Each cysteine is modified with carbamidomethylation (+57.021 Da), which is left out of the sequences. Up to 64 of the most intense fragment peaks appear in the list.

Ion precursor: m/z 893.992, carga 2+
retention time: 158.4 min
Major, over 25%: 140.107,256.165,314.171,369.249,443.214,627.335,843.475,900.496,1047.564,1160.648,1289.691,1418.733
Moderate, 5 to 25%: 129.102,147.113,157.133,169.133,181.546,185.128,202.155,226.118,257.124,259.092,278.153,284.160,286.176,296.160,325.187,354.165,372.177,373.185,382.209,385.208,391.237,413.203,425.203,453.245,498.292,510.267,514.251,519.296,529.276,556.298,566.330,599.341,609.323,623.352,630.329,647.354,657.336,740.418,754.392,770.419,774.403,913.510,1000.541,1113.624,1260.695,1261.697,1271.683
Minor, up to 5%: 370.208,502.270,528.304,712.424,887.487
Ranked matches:
  IAK[Propionyl]EEIFGPVQQIMK (0.90)
Modifications: propionylation on K3 | Elemental formula: C82H135N19O23S | Monoisotopic mass: 1785.9699 Da | Bond coverage: 12 of 14 | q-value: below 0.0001 | Taxon: Homo sapiens | Observed mass: 1785.969 Da | Order not shown by the fragments: I1-A2, P9-V10
What each peak is: 900.496 y8, 1047.564 y9, 369.249 b3, 443.214 int. K[Propionyl]EE, 843.475 y7, 1289.691 y11, 1160.648 y10, 314.171 int. K[Propionyl]E, 627.335 b5, 1418.733 y12, 256.165 int. AK[Propionyl], 385.208 int. AK[Propionyl]E, 514.251 int. AK[Propionyl]EE, 519.296 y4, 498.292 b4, 647.354 y5, 157.133 a2, 278.153 y2, 556.298 int. K[Propionyl]EEI, 740.418 b6, 296.160 int. K[Propionyl]E-H2O, 372.177 int. EEI, 286.176 int. K[Propionyl]E-CO, 325.187 int. PVQ, 453.245 int. PVQQ, 147.113 y1, 391.237 y3, 630.329 y5-NH3, 599.341 a5, 185.128 b2, 425.203 int. K[Propionyl]EE-H2O, 609.323 b5-H2O, 566.330 int. PVQQI, 129.102 y1-H2O, 259.092 int. EE, 257.124 int. QQ, 382.209 int. GPVQ, 354.165 int. EEI-H2O, 1271.683 y11-H2O, 887.487 b7, 370.208 int. QQI, 502.270 y4-NH3, 712.424 a6

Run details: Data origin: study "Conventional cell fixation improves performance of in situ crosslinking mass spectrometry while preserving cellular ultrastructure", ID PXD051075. Species listed for the study: Escherichia coli and Homo sapiens. Protein cleavage by trypsin. Note that the data were acquired on Orbitrap Eclipse with HCD fragmentation.